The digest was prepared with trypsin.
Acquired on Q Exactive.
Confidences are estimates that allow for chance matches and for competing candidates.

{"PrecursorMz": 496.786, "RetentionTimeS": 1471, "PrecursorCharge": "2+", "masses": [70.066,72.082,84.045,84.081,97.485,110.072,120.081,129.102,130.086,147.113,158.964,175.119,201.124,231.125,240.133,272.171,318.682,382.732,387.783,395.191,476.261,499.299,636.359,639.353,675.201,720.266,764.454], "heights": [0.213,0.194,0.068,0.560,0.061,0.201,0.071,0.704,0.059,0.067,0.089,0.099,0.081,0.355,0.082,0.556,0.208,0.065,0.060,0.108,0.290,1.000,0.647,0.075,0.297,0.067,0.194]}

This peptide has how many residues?
The peptide has 8 residues.

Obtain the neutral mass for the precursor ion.
Using (m/z − 1.00728) × 2, the mass is 991.557 Da.

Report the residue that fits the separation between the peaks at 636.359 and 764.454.
The gap equals 128.095 and corresponds to lysine (K), which has a residue mass of 128.095.

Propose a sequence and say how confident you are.
VEKHPNLR
Conf.: 95%

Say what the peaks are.
y4	499.30
y5	636.36
immonium K-17	84.08
b4-18	476.26
immonium P	70.07
y5(2+)	318.68
immonium H	110.07
y6	764.45
immonium V	72.08
y1	175.12
a2	201.12
immonium E-18	84.05
y6(2+)	382.73

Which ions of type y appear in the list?
y1, y4, y5 and y6.

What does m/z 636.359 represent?
The annotation at m/z 636.359 is y5, which stands for the last 5 residues (HPNLR), charge 1+.

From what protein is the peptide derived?
[NU+] prion formation protein 1 (NEW1, Q08972), residues 870 to 877.

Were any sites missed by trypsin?
missed=1; after K3.